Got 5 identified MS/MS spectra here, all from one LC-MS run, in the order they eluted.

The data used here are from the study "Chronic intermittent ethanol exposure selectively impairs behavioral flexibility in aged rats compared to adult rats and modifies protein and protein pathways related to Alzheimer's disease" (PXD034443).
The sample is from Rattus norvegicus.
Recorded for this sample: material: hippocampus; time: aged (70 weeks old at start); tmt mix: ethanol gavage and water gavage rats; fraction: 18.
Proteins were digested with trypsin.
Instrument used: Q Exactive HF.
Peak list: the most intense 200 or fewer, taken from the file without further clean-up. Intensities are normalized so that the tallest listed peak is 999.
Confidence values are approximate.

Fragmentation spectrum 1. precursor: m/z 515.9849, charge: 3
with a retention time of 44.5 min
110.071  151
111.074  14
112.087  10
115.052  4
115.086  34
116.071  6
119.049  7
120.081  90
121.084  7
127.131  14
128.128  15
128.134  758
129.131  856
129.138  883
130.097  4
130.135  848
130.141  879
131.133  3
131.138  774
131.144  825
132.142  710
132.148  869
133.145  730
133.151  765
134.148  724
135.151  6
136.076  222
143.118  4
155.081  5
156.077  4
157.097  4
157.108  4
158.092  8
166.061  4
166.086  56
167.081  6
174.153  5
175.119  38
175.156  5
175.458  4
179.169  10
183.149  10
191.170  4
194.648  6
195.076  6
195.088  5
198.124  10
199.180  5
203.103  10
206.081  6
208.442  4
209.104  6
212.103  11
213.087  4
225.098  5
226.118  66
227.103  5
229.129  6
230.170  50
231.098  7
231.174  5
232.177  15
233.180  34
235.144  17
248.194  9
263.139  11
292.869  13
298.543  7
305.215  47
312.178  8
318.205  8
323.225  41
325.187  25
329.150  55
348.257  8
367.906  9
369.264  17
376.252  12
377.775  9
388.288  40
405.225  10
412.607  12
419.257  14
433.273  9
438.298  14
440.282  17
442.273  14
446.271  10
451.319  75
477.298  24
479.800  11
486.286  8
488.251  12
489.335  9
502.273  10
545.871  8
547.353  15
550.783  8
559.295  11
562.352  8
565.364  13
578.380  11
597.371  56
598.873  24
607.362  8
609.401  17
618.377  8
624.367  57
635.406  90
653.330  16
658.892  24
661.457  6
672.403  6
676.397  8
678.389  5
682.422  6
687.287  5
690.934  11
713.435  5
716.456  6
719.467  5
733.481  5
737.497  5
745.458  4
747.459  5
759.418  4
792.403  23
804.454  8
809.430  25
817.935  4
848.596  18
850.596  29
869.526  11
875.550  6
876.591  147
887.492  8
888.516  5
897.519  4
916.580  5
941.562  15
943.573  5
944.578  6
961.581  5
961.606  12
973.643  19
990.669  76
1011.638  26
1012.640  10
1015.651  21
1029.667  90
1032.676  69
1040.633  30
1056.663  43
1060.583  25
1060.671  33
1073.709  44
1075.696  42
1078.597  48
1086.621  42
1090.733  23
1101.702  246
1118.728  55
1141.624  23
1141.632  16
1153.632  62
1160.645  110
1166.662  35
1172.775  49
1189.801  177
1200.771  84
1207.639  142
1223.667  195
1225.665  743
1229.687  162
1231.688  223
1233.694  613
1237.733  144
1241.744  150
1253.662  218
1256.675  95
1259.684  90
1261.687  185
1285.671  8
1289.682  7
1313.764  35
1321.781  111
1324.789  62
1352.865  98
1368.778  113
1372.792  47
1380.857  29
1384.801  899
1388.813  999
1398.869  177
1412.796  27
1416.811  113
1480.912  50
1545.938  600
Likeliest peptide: [TMTpro]-K[TMTpro]RPQVYF (confidence 90%)
Peak annotations: y1 at 166.086 | y2 at 329.150 | y5 at 653.330 | y6 at 809.430 | b1++ at 369.264 | b3 at 990.669 | b4 at 1118.728 | b5++ at 609.401 | b6 at 1380.857 | b6++ at 690.934 | y6-NH3 at 792.403 | b2-NH3 at 876.591 | b3-NH3 at 973.643 | b4-NH3 at 1101.702 | b5-NH3 at 1200.771 | b6-NH3++ at 682.422 | a4 at 1090.733 | a6 at 1352.865 | parent at 1545.938 | imm(R-NH3) at 112.087 | imm(F) at 120.081 | imm(Y) at 136.076 | tag ion at 305.215 | reporter at 127.131 | reporter at 128.128 | reporter at 128.134 | reporter at 129.131 | reporter at 129.138 | reporter at 130.135 | reporter at 130.141 | reporter at 131.133 | reporter at 131.138 | reporter at 131.144 | reporter at 132.142 | reporter at 132.148 | reporter at 133.145 | reporter at 133.151 | reporter at 134.148 | reporter at 135.151 | imm(F) isotope at 121.084

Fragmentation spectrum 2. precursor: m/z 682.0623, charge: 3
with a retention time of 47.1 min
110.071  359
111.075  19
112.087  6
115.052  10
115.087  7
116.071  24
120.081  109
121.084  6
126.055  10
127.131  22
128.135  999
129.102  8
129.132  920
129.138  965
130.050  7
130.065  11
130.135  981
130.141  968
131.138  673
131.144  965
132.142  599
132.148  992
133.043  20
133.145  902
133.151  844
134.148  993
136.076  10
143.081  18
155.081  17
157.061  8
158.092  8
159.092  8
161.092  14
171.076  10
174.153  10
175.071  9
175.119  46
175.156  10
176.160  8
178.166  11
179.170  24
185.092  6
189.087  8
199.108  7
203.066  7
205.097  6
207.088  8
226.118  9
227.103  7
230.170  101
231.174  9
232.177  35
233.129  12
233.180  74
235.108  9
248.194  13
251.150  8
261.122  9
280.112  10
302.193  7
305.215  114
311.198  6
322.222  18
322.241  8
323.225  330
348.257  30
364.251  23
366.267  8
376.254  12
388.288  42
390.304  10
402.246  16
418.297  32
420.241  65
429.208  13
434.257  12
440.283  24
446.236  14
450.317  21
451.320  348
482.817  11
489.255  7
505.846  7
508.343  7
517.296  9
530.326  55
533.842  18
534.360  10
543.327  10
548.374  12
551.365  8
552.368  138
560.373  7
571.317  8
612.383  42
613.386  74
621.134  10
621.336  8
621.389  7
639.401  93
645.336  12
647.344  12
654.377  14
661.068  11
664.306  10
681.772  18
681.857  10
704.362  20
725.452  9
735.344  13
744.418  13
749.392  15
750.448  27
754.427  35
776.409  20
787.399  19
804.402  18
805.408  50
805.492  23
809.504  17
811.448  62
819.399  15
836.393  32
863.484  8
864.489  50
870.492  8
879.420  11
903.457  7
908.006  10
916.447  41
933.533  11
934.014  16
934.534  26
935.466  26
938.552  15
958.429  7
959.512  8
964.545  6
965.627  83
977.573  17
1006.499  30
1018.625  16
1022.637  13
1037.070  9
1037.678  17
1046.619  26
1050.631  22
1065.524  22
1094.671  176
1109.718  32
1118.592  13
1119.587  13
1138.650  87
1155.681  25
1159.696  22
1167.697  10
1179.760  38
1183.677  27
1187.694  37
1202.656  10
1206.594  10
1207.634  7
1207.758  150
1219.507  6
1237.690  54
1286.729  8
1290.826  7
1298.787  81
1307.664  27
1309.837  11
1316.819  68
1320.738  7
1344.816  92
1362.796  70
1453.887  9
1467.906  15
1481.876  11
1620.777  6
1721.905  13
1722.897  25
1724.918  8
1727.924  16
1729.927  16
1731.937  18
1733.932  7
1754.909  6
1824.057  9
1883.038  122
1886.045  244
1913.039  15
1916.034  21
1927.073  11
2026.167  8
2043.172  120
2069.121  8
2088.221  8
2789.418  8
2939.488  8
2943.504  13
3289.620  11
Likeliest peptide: [TMTpro]-K[TMTpro]TSLAVTASMPSSR (confidence 90%)
Peak annotations: y1 at 175.119 | y4 at 446.236 | y6 at 664.306 | y7 at 735.344 | y8 at 836.393 | y9 at 935.466 | y10 at 1006.499 | y13 at 1307.664 | b5 at 1109.718 | b7 at 1309.837 | b9 at 1467.906 | y1-NH3 at 158.092 | y4-NH3 at 429.208 | y13-H2O++ at 645.336 | b9-H2O++ at 725.452 | imm(R-NH3) at 112.087 | tag ion at 305.215 | reporter at 127.131 | reporter at 128.135 | reporter at 129.132 | reporter at 129.138 | reporter at 130.135 | reporter at 130.141 | reporter at 131.138 | reporter at 131.144 | reporter at 132.142 | reporter at 132.148 | reporter at 133.145 | reporter at 133.151 | reporter at 134.148
Looks chimeric with: [TMTpro]-DPEGTPYINHPIGVAR/3 at m/z 680.70, with y4 at 402.246 | b2 at 517.296 | y6 at 612.383 | b5 at 804.402 | y8 at 863.484

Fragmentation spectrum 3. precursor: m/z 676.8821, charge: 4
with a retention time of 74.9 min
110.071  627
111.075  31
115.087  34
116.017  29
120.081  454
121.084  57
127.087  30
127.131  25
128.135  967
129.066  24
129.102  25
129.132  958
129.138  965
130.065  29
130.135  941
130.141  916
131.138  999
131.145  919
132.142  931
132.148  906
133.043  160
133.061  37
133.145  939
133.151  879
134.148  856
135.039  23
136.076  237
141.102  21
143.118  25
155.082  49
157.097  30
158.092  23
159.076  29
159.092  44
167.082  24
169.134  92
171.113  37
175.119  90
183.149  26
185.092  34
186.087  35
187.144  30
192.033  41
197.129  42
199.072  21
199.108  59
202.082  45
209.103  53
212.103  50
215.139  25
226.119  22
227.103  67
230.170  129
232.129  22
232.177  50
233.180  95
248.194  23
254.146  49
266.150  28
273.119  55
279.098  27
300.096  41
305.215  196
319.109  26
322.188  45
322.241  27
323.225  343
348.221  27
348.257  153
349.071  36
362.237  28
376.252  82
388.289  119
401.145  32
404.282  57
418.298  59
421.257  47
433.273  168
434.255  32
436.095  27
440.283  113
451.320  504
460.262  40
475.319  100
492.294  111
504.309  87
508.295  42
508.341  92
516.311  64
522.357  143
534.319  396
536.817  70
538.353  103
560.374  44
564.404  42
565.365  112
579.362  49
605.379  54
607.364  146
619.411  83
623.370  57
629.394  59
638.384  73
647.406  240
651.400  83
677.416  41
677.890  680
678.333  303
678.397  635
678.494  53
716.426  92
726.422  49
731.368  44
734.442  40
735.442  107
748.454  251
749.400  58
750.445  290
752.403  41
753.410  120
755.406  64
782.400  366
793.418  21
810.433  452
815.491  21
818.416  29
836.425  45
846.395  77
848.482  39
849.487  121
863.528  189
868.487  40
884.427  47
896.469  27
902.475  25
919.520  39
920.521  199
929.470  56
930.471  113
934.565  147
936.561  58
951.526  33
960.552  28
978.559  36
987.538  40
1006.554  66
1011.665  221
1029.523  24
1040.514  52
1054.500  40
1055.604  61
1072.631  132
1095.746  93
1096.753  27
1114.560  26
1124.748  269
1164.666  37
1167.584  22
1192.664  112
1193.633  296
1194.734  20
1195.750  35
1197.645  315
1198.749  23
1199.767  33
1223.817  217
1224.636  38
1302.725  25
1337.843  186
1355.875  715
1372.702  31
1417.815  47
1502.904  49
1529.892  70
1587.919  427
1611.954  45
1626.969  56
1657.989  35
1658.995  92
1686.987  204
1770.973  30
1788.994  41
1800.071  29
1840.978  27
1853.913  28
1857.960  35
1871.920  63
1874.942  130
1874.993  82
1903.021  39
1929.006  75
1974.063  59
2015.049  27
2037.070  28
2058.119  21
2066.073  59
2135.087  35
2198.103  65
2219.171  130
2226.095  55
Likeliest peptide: [TMTpro]-QTISNAC[Carbamidomethyl]GTIGLIHAIANNK[TMTpro] (confidence 90%)
Peak annotations: y1 at 451.320 | y2 at 565.365 | y4 at 750.445 | y5 at 863.528 | y6 at 934.565 | y17 at 2058.119 | b1 at 433.273 | b2 at 534.319 | b3 at 647.406 | b4 at 734.442 | b5 at 848.482 | b6 at 919.520 | b2-H2O at 516.311 | b3-H2O at 629.394 | b4-H2O at 716.426 | a3 at 619.411 | int SNA at 273.119 | int C[Carbamidomethyl]GT at 319.109 | int IHA at 322.188 | int GLIH at 421.257 | imm(H) at 110.071 | imm(C(cam)) at 133.043 | tag ion at 305.215 | reporter at 127.131 | reporter at 128.135 | reporter at 129.132 | reporter at 129.138 | reporter at 130.135 | reporter at 130.141 | reporter at 131.138 | reporter at 131.145 | reporter at 132.142 | reporter at 132.148 | reporter at 133.145 | reporter at 133.151 | reporter at 134.148 | imm(H) isotope at 111.075

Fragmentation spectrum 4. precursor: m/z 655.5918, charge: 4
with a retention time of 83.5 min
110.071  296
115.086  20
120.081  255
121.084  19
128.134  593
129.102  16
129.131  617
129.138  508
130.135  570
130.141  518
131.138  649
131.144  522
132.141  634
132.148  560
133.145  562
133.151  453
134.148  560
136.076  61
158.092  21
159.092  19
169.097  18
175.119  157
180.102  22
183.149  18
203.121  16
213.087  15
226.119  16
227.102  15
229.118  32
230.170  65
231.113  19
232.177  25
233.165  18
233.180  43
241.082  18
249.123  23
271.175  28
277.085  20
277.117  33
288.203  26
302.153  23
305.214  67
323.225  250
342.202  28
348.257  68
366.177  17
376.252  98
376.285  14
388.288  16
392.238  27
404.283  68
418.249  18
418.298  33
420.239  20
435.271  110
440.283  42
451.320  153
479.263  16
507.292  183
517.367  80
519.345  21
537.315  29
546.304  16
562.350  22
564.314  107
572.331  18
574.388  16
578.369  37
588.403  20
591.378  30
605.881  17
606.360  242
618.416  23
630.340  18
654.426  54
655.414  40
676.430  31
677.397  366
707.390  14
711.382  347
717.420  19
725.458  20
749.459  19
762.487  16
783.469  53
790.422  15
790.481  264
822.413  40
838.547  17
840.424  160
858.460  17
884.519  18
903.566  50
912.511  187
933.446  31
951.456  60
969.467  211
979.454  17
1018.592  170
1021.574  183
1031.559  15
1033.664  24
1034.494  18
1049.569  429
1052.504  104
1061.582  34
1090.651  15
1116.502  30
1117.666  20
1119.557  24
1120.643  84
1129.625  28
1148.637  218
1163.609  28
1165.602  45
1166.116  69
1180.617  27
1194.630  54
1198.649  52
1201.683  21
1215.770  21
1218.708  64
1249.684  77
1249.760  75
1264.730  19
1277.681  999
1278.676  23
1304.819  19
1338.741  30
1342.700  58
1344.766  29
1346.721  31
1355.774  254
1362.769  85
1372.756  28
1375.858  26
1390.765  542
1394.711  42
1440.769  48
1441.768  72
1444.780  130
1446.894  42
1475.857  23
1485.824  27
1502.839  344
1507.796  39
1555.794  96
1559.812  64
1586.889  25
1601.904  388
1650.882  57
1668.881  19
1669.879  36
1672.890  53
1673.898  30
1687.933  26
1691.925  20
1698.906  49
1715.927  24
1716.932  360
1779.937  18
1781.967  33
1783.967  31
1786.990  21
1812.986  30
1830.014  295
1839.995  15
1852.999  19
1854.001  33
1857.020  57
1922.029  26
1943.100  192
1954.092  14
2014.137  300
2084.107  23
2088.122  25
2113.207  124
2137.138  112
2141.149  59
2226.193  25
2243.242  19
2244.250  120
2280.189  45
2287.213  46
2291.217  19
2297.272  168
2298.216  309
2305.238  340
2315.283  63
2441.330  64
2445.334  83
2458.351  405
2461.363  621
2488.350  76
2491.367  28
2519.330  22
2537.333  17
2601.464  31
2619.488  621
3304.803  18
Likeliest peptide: [TMTpro]-VLHEEHVELLM[Oxidation]EEFEFLR (confidence 99%)
Peak annotations: y1 at 175.119 | y2 at 288.203 | y3 at 435.271 | y4 at 564.314 | y5 at 711.382 | y6 at 840.424 | y7 at 969.467 | y8 at 1116.502 | b1 at 404.283 | b2 at 517.367 | b4 at 783.469 | b4++ at 392.238 | b5 at 912.511 | b6 at 1049.569 | b7 at 1148.637 | b8 at 1277.681 | b9 at 1390.765 | b11 at 1650.882 | b12 at 1779.937 | y1-NH3 at 158.092 | y2-NH3 at 271.175 | y3-NH3 at 418.249 | y4-H2O at 546.304 | y6-H2O at 822.413 | y7-H2O at 951.456 | y8-CH4SO at 1052.504 | y10-CH4SO at 1278.676 | b6-H2O at 1031.559 | b8-H2O++ at 630.340 | b9-H2O at 1372.756 | b11-CH4SO at 1586.889 | b12-CH4SO at 1715.927 | a1 at 376.285 | a5 at 884.519 | a6 at 1021.574 | a7 at 1120.643 | a8 at 1249.684 | a9 at 1362.769 | int VEL at 342.202 | int EHV at 366.177 | int HVEL at 479.263 | imm(H) at 110.071 | imm(F) at 120.081 | tag ion at 305.214 | reporter at 128.134 | reporter at 129.131 | reporter at 129.138 | reporter at 130.135 | reporter at 130.141 | reporter at 131.138 | reporter at 131.144 | reporter at 132.141 | reporter at 132.148 | reporter at 133.145 | reporter at 133.151 | reporter at 134.148 | imm(F) isotope at 121.084

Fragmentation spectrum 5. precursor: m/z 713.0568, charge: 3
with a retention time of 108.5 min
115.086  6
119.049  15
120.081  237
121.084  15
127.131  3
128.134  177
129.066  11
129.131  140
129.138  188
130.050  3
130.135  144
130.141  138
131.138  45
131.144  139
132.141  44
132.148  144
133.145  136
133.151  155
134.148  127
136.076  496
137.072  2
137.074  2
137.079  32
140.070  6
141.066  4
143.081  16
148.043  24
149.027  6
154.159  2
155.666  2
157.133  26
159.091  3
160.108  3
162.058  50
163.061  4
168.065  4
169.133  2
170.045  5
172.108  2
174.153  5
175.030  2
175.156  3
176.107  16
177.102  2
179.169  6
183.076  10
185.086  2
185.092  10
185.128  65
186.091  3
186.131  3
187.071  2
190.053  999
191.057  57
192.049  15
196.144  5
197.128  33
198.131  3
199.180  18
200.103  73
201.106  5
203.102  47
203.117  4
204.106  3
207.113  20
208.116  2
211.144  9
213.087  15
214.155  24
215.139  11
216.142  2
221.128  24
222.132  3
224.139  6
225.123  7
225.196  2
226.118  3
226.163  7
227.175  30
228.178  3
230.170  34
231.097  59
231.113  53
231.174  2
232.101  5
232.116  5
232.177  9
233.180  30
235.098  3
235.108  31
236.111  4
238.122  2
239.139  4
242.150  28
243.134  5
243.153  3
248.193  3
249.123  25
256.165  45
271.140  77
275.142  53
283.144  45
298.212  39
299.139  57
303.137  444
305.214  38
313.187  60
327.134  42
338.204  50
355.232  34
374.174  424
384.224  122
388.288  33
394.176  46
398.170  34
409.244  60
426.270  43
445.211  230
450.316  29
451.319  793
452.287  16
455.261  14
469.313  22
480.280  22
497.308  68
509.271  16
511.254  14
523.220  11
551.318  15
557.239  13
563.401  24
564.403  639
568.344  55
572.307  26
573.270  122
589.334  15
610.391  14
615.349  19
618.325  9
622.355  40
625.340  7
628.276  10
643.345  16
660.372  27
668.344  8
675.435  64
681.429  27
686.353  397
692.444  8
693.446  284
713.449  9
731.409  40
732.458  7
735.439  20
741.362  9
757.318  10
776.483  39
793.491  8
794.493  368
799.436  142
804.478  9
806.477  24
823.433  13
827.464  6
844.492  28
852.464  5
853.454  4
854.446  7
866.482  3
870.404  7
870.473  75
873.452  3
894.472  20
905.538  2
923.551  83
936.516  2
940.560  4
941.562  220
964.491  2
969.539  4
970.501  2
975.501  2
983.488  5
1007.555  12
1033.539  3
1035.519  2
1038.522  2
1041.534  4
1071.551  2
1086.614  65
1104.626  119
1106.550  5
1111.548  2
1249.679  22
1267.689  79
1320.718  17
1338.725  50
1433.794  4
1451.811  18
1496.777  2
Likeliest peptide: [Acetyl]-M[Oxidation]IAAQLLAYYFTELK[TMTpro] (confidence 99%)
Peak annotations: y1 at 451.319 | y1++ at 226.163 | y2 at 564.403 | y3 at 693.446 | y4 at 794.493 | y5 at 941.562 | y6 at 1104.626 | y7 at 1267.689 | y8 at 1338.725 | y9 at 1451.811 | b1 at 190.053 | b2 at 303.137 | b3 at 374.174 | b4 at 445.211 | b5 at 573.270 | b6 at 686.353 | b7 at 799.436 | b8 at 870.473 | b9 at 1033.539 | y3-H2O at 675.435 | y4-H2O at 776.483 | y5-H2O at 923.551 | y6-H2O at 1086.614 | y7-H2O at 1249.679 | y7-H2O++ at 625.340 | y8-H2O at 1320.718 | y9-H2O at 1433.794 | b2-CH4SO at 239.139 | b5-CH4SO at 509.271 | b6-CH4SO at 622.355 | b6-H2O at 668.344 | b7-CH4SO at 735.439 | b8-CH4SO at 806.477 | b8-H2O at 852.464 | b8-NH3 at 853.454 | b9-CH4SO at 969.539 | a1 at 162.058 | a2 at 275.142 | int AA-CO at 115.086 | int AA at 143.081 | int IA-CO at 157.133 | int AQ-CO at 172.108 | int IA at 185.128 | int LL-CO at 199.180 | int AQ at 200.103 | int TE-CO at 203.102 | int AY-CO at 207.113 | int TE-H2O at 213.087 | int QL-CO at 214.155 | int EL-CO at 215.139 | int FT-CO at 221.128 | int EL-H2O at 225.123 | int LL at 227.175 | int TE at 231.097 | int FT-H2O at 231.113 | int AY at 235.108 | int QL at 242.150 | int EL at 243.134 | int FT at 249.123 | int IAA at 256.165 | int AAQ at 271.140 | int LLA at 298.212 | int YY-CO at 299.139 | int AQL at 313.187 | int YY at 327.134 | int QLL at 355.232 | int IAAQ at 384.224 | int AYY at 398.170 | int AQLL at 426.270 | int LAYY at 511.254 | imm(F) at 120.081 | imm(Y) at 136.076 | tag ion at 305.214 | reporter at 127.131 | reporter at 128.134 | reporter at 129.131 | reporter at 129.138 | reporter at 130.135 | reporter at 130.141 | reporter at 131.138 | reporter at 131.144 | reporter at 132.141 | reporter at 132.148 | reporter at 133.145 | reporter at 133.151 | reporter at 134.148 | imm(F) isotope at 121.084 | imm(Y) isotope at 137.079 | a1 isotope at 163.061 | int IA isotope at 186.131 | b1 isotope at 191.057 | int AQ isotope at 201.106 | int TE-CO isotope at 204.106 | int AY-CO isotope at 208.116 | int EL-CO isotope at 216.142 | int FT-CO isotope at 222.132 | int LL isotope at 228.178 | int TE isotope at 232.101 | int FT-H2O isotope at 232.116 | int AY isotope at 236.111 | int QL isotope at 243.153